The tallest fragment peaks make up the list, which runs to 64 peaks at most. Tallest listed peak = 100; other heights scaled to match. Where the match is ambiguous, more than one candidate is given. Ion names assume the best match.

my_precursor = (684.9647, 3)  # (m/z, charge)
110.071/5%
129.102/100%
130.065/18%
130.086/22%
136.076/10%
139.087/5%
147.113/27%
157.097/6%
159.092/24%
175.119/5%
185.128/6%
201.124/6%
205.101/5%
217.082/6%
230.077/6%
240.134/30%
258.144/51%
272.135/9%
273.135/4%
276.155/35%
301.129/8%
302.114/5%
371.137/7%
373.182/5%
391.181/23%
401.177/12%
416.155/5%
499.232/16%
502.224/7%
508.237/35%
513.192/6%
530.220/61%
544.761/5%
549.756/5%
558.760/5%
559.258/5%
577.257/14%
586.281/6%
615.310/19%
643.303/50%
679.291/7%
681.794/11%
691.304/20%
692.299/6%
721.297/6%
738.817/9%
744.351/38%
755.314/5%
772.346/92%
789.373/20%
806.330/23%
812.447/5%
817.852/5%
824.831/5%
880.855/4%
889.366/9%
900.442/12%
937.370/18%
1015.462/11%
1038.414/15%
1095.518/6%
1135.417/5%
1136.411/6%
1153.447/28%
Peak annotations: y1 at 147.11; y2 at 276.16; y3 at 391.18; y4 at 577.26; y5 at 691.30; y6 at 806.33; y7 at 937.37; y8 at 1038.41; y9 at 1153.45; b2 at 272.14; b3 at 401.18; b4 at 530.22; b5 at 643.30; b6 at 772.35; b7 at 900.44; b8 at 1015.46; b8 2+ at 508.24; b9 2+ at 558.76; b11 2+ at 681.79; b12 2+ at 738.82; b14 2+ at 889.37; y1-H2O at 129.10; y1-NH3 at 130.09; y2-H2O at 258.14; y9-NH3 at 1136.41; y13-H2O 2+ at 817.85; b4-NH3 at 513.19; b6-NH3 at 755.31; b8-H2O 2+ at 499.23; b9-H2O 2+ at 549.76; b14-NH3 2+ at 880.86; a3 at 373.18; a4 at 502.22; a5 at 615.31; a6 at 744.35; prec-NH3 3+ at 679.29; int DT at 217.08; int DN at 230.08; int NW-CO at 273.14; int NW at 301.13; int WD at 302.11; int DNW at 416.16; imm W at 159.09; b9 2+ iso1 at 559.26
Best hit: RDEELEKDTMDNWDEK
Confidence: near certain
Explained intensity: 84%
Backbone bonds with an ion: 14 of 15
From protein: Zinc finger CCCH domain-containing protein 15 (ZC3H15, Q8WU90)
Location: 141-156
Organism: Homo sapiens
Neutral mass: 2051.872 Da

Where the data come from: Sampled organism(s): Homo sapiens. Tandem mass spectra were obtained by HCD.